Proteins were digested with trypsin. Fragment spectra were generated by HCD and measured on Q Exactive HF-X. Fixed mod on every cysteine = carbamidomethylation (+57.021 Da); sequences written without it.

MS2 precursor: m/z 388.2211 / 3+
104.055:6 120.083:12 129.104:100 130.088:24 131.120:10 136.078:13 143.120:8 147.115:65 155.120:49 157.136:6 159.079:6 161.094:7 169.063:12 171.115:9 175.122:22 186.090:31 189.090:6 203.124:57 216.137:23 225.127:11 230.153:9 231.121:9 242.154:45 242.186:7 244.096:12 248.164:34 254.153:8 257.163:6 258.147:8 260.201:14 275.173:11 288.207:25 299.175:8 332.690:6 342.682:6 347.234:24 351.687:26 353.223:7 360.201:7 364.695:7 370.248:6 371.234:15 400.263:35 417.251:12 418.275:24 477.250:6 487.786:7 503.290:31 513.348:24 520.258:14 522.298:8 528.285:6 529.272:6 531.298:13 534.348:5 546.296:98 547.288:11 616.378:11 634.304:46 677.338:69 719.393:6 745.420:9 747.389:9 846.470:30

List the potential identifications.
TSKTELDQLK, firm

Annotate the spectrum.
y(1)-H2O: 129.104
y(1)-NH3: 130.088
y(1): 147.115
a(2): 161.094
b(2): 189.090
y(2): 260.201
b(3)-H2O: 299.175
y(3)-H2O: 370.248
y(3)-NH3: 371.234
y(8) 2+: 487.786
y(4): 503.290
y(9)-H2O 2+: 522.298
b(5)-H2O: 529.272
y(9) 2+: 531.298
y(5): 616.378
y(6): 745.420
y(7): 846.470

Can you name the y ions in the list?
y1, y2, y4, y5, y6, y7, y8 and y9.

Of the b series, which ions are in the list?
b2.

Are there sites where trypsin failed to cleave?
The number of missed sites is 1: after K3.